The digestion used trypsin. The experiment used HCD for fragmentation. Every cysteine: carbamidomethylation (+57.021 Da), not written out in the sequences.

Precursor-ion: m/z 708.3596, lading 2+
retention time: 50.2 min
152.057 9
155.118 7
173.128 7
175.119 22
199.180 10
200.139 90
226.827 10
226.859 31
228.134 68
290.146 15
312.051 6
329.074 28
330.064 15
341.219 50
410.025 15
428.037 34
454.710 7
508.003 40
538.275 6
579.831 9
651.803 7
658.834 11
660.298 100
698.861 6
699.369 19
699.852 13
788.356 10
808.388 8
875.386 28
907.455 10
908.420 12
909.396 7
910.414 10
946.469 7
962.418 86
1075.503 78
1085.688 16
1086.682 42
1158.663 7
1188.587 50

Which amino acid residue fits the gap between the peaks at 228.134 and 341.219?
gap=113.085; residue=leucine or isoleucine (L/I); residue mass=113.084

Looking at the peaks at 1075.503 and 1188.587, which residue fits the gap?
The gap is 113.084, which matches leucine or isoleucine (L/I), residue mass 113.084.

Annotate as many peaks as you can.
  175.12 y1 +R
  290.15 y2 +D
  660.30 y6
  788.36 y7 +Q
  875.39 y8 +S
  962.42 y9 +S
  1075.50 y10 +L
  1188.59 y11 +I
  228.13 b2 +NI
  341.22 b3 +I
  200.14 a2
  699.85 precursor-NH3^2

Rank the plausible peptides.
NIILSSQPGTDDR (confidence 99%)

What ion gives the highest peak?
m/z: 660.298 | Ion: y6 | Description: the last 6 residues (PGTDDR), charge 1+

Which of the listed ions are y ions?
y1, y2, y6, y7, y8, y9, y10 and y11.